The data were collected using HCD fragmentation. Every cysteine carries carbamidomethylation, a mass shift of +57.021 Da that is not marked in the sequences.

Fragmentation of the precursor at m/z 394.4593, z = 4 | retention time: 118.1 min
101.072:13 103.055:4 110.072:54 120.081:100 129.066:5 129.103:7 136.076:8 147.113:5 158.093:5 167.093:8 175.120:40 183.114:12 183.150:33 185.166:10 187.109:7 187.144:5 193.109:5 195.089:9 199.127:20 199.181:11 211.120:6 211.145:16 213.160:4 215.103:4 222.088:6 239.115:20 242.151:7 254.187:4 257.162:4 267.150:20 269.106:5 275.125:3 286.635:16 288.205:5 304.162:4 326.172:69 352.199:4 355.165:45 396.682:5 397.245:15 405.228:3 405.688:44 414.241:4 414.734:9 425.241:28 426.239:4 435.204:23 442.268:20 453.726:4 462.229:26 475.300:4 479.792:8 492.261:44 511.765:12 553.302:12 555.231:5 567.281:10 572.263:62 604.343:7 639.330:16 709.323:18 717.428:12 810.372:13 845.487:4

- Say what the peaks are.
  175.120 y1 +R, 304.162 y2 +Q[Deamidated], 435.204 y3 +M, 572.263 y4 +H, 286.635 y4++, 709.323 y5 +H, 355.165 y5++, 810.372 y6 +T, 405.688 y6++, 462.229 y7++ +I, 511.765 y8++ +V, 211.145 b2 +PI, 326.172 b3 +D, 425.241 b4 +V, 553.302 b5 +Q, 158.093 y1-NH3, 555.231 y4-NH3, 396.682 y6-H2O++, 567.281 y9-NH3++, 183.150 a2, 397.245 a4, 185.166 int VI-CO, 187.109 int DV-CO, 211.120 int TH-CO, 213.160 int VI, 215.103 int DV, 239.115 int TH, 269.106 int HM, 275.125 int HH, 352.199 int ITH, 442.268 int QVIT, 101.072 Q immonium, 110.072 H immonium

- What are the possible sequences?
  PIDVQVITHHMQ[Deamidated]R
Assignment confidence: 99%